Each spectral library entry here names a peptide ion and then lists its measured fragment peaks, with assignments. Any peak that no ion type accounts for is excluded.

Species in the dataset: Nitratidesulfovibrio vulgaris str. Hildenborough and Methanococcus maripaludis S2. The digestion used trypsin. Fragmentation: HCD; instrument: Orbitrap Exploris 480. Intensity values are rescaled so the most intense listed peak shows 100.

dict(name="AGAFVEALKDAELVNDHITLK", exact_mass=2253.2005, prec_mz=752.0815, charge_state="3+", MZ=[102.055, 110.072, 120.081, 129.066, 129.103, 130.087, 147.113, 185.166, 200.104, 213.161, 260.198, 276.136, 300.156, 319.178, 347.172, 361.246, 418.247, 420.736, 446.243, 447.227, 470.268, 474.331, 526.811, 575.283, 611.391, 646.324, 685.713, 726.419, 728.401, 748.413, 759.404, 804.953, 823.438, 840.465, 895.994, 904.997, 939.531, 946.022, 954.530, 1002.525, 1003.535, 1028.069, 1052.615, 1181.655, 1202.608, 1252.696, 1315.692, 1367.721], intensity=[10, 14, 78, 25, 47, 11, 25, 12, 49, 10, 10, 10, 12, 46, 38, 28, 18, 14, 14, 9, 15, 12, 13, 10, 26, 10, 16, 15, 9, 28, 10, 16, 9, 100, 20, 65, 48, 10, 51, 10, 11, 21, 24, 14, 27, 12, 9, 22], label=["imm(E)", "imm(H)", "imm(F)", "b2", "y1-H2O", "y1-NH3", "y1", "internal LV-CO", "b3", "internal LV", "y2", "internal GAF", "internal VEA", "a4", "b4", "y3", "a5", "y7++", "b5", "internal AFVE", "y8++", "y4", "y9++", "b6", "y5", "b7", "y18+++", "y6", "y20+++", "y13++", "b8", "y14++", "y7-NH3", "y7", "y16-H2O++", "y16++", "y8", "y17-NH3++", "y17++", "b10", "b10 isotope", "y18++", "y9", "y10", "b12", "y11", "b13", "y12"])
Probability correct: 99%

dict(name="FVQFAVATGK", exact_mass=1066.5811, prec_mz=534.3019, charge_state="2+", MZ=[101.071, 120.081, 129.103, 143.119, 147.113, 171.114, 204.135, 219.150, 228.135, 247.145, 276.136, 305.183, 318.182, 347.170, 358.214, 375.205, 376.220, 389.220, 402.226, 446.244, 475.290, 546.326, 693.396, 803.447, 804.430, 821.455, 920.527], intensity=[21, 68, 9, 2, 4, 2, 11, 100, 7, 24, 4, 20, 4, 6, 4, 14, 39, 2, 37, 5, 20, 34, 56, 11, 38, 64, 7], label=["imm(Q)", "imm(F)", "y1-H2O", "internal AV-CO", "y1", "internal AV", "y2", "a2", "internal VQ", "b2", "internal QF", "y3", "internal FAV", "internal QFA", "y4-H2O", "b3", "y4", "internal FAVA", "y8-H2O++", "internal VQFA", "y5", "y6", "y7", "y8-H2O", "y8-NH3", "y8", "y9"])
Probability correct: 99%

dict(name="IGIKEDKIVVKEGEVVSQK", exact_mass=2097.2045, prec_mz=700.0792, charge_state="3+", MZ=[129.102, 130.087, 147.113, 171.113, 228.171, 258.145, 275.172, 362.204, 440.268, 449.275, 461.274, 498.809, 502.276, 541.334, 548.344, 551.810, 560.342, 601.346, 605.681, 612.391, 643.374, 656.366, 662.383, 667.910, 676.912, 689.387, 694.075, 694.406, 713.419, 721.934, 746.406, 769.946, 779.450, 784.459, 819.480, 834.966, 843.970, 857.439, 869.016, 875.450, 879.531, 897.542, 908.019, 912.533, 964.565, 976.560, 993.072, 996.610, 1003.546, 1095.680, 1102.612, 1201.682], intensity=[100, 9, 21, 9, 8, 9, 7, 32, 6, 10, 13, 22, 28, 7, 17, 14, 9, 10, 17, 27, 17, 17, 43, 10, 25, 6, 18, 30, 7, 9, 44, 13, 10, 21, 21, 7, 29, 10, 22, 68, 6, 19, 35, 11, 6, 10, 15, 25, 47, 29, 26, 11], label=["y1-H2O", "y1-NH3", "y1", "b2", "internal VK", "y2-NH3", "y2", "y3", "b8-H2O++", "b8++", "y4", "b9++", "y9++", "b5", "b10++", "y10++", "y5", "y11++", "y16+++", "b11++", "y17+++", "b6", "y18+++", "b12-H2O++", "b12++", "y6", "precursor-H2O+++", "precursor-NH3+++", "y13-NH3++", "y13++", "y7", "b14++", "y14++", "b7", "b15++", "y15-H2O++", "y15++", "y8-H2O", "b16++", "y8", "b8-H2O", "b8", "y16++", "b17++", "y17++", "b18++", "y18++", "b9", "y9", "b10", "y10", "y11"])
Probability correct: 99%